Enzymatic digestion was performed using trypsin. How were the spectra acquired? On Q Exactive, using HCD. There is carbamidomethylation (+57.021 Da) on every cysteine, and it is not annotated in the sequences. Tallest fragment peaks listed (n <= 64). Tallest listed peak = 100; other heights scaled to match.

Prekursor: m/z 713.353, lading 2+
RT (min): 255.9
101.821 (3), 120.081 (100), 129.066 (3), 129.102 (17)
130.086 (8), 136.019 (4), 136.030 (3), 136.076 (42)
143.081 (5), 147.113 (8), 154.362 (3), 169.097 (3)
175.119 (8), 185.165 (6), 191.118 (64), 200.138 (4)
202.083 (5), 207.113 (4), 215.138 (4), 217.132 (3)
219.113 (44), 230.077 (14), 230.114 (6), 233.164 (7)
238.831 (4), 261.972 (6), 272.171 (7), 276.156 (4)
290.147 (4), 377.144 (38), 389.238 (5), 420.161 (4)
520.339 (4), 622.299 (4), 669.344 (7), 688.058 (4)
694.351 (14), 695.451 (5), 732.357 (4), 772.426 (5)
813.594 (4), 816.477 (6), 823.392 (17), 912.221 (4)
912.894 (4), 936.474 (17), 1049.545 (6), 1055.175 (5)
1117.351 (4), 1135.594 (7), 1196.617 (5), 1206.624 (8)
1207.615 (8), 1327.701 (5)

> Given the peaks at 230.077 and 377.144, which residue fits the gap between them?
Spacing 147.067 -> phenylalanine (F), residue mass 147.068.

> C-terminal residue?
The residue is arginine (R).

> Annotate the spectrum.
{"175.119": "y1 +R", "694.351": "y5", "823.392": "y6 +E", "936.474": "y7 +I", "1049.545": "y8 +L", "1196.617": "y9 +F", "230.077": "b2 +ND", "377.144": "b3 +F", "732.357": "b6 +LIE", "202.083": "a2", "120.081": "Imm-F", "136.076": "Imm-Y"}

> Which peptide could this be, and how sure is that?
NDFLIEINEYR
Match confidence: high, 99%
Further peaks fit a co-eluting peptide: FAAGDFTQVVLEK [z=2] - y1 147.113, b2 219.113, y2 276.156, b3 290.147, y3 389.238, y7 816.477, y10 1135.594, y11 1206.624